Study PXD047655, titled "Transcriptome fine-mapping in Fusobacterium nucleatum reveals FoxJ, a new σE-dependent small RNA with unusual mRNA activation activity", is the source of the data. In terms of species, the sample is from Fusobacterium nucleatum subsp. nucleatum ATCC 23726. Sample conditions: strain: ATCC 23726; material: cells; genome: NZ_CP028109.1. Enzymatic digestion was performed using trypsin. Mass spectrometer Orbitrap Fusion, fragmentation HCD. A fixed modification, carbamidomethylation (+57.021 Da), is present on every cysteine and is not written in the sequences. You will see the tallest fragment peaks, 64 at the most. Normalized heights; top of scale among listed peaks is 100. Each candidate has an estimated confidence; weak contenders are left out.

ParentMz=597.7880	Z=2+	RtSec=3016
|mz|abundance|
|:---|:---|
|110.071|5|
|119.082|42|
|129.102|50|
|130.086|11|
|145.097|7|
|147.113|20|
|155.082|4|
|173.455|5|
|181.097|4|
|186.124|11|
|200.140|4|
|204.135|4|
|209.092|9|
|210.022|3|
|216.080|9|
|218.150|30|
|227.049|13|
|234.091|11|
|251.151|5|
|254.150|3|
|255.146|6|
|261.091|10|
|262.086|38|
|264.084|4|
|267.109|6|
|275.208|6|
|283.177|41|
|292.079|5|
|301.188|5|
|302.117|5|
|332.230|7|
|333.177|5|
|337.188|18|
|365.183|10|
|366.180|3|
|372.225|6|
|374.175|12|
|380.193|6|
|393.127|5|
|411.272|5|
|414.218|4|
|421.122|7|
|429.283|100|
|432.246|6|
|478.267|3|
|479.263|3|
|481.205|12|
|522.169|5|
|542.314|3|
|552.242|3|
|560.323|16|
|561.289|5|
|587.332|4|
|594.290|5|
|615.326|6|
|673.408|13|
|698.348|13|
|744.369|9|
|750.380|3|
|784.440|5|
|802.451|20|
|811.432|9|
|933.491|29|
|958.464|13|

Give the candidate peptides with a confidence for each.
TCMELMPGKK
Certainty: confident, 99%

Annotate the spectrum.
429.283 y4 | 129.102 y1-H2O | 283.177 PGK internal | 262.086 b2 | 933.491 y8 | 802.451 y7 | 147.113 y1 | 560.323 y5 | 673.408 y6 | 374.175 MEL internal | 130.086 y1-NH3 | 234.091 a2 | 421.122 CME internal | 332.230 y3 | 275.208 y2 | 411.272 y4-H2O | 393.127 b3 | 522.169 b4 | 784.440 y7-H2O | 414.218 MPGK internal

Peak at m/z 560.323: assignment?
mz=560.323; ion=y5; description=the last 5 residues (MPGKK), charge 1+